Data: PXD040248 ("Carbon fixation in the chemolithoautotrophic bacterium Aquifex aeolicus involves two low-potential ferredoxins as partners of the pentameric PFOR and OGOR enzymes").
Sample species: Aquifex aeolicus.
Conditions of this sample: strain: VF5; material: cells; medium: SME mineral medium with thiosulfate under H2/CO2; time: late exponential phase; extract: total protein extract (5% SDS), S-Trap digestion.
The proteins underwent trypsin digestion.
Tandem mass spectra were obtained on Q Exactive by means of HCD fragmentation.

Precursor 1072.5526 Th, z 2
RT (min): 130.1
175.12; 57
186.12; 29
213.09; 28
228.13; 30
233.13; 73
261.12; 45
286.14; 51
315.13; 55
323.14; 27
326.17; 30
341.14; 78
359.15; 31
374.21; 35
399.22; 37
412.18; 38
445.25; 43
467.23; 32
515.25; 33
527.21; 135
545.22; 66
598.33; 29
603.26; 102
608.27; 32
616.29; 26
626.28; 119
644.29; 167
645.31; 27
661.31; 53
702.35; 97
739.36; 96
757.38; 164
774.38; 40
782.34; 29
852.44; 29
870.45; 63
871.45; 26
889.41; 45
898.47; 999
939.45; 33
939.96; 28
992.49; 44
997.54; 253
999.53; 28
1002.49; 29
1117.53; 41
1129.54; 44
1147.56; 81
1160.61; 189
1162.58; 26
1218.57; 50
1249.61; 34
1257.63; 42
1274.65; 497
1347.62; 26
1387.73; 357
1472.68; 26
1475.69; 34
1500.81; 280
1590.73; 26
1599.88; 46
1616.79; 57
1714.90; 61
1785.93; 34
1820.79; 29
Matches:
* ETQADVLINYVPVGAEQAAR [high]
Elemental formula: C93H150N26O32 | Calculated monoisotopic mass: 2143.0909 Da | Share of listed intensity explained: 79% | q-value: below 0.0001 | Protein match: Myo-inositol-1-phosphate synthase GAPDH-like domain-containing protein (aq_1763, O67641) | Location: 129-148 | Species: Aquifex aeolicus | Order taken from the database: E1-Q3, P12-V13, G14-E16, Q17-A19
What each peak is:
175.12 → y1
213.09 → b2-H2O
228.13 → int. IN
286.14 → int. ADV
315.13 → int. QAD
341.14 → b3-H2O
359.15 → b3
399.22 → int. ADVL
412.18 → b4-H2O
445.25 → y4
527.21 → b5-H2O
545.22 → b5
616.29 → a6
626.28 → b6-H2O
644.29 → b6
702.35 → y7
739.36 → b7-H2O
757.38 → b7
852.44 → b8-H2O
870.45 → b8
898.47 → y9
997.54 → y10
999.53 → y19-NH3 2+
1129.54 → b10-H2O
1147.56 → b10
1160.61 → y11
1257.63 → y12-NH3
1274.65 → y12
1387.73 → y13
1500.81 → y14
1599.88 → y15
1714.90 → y16
1785.93 → y17